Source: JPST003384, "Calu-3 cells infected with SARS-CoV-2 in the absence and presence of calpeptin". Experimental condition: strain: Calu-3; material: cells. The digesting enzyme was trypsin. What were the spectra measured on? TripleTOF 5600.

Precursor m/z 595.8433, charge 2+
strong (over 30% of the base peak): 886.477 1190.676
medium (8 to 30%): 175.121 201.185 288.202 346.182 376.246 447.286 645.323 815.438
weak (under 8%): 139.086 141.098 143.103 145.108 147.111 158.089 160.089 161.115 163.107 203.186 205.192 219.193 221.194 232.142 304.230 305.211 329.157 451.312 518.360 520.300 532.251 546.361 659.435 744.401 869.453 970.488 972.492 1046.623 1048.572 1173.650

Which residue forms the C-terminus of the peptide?
That is arginine (R).

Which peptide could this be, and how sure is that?
- (itraq8)-AAVLGENGR	99%

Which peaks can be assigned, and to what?
y1 175.121, y2 232.142, cleaved tag 305.211, y3-NH3 329.157, y3 346.182, b1 376.246, b2 447.286, a3 518.360, y5 532.251, b3 546.361, y6 645.323, b4 659.435, y7 744.401, y8 815.438, precursor 1190.676